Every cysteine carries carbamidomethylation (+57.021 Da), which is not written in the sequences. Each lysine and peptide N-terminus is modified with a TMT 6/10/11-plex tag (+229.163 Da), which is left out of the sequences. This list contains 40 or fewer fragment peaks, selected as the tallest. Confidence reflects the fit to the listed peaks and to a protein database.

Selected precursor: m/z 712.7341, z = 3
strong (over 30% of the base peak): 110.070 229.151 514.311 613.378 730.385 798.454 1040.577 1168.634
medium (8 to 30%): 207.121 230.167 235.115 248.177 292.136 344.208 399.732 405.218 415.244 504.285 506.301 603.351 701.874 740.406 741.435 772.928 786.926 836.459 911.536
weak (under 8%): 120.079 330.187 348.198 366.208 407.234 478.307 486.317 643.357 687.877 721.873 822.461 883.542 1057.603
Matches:
1. NAVVQGLEQPHGLVVHPL 99%
Mods: only the fixed ones; Precursor error: -11.7 ppm; Share of listed intensity explained: 88%; Bonds covered: 15 of 17; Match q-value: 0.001; Protein: Prolow-density lipoprotein receptor-related protein 1 (Lrp1, Q91ZX7); Species: Mus musculus; Observed mass: 2135.180 Da; Stretches of unproven order: P10-H11, P17-L18
Annotated peaks:
- 229.151: y2
- 366.208: y3
- 344.208: b1
- 415.244: b2
- 514.311: b3
- 613.378: b4
- 741.435: b5
- 798.454: b6
- 911.536: b7
- 1040.577: b8
- 1168.634: b9
- 701.874: b11^2
- 730.385: b12^2
- 786.926: b13^2
- 836.459: b14^2
- 348.198: y3-18
- 721.873: b12-17^2
- 486.317: a3
- 883.542: a7
- 207.121: PH-28 internal
- 235.115: PH internal
- 292.136: PHG internal
- 405.218: PHGL internal
- 407.234: HGLV internal
- 504.285: PHGLV internal
- 603.351: PHGLVV internal
- 110.070: H immonium
- 230.167: tag ion

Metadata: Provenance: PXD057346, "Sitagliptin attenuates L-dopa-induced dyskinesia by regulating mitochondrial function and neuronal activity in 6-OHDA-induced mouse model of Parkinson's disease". Origin (species): Mus musculus. Sample conditions: run type: fraction series; material: striatum; mixed conditions: vehicle + L-dopa and sitagliptin + L-dopa; fraction: fraction 07. The peptides come from proteins digested with trypsin. Peptides were fragmented with HCD and the spectra were recorded on Orbitrap Exploris 240.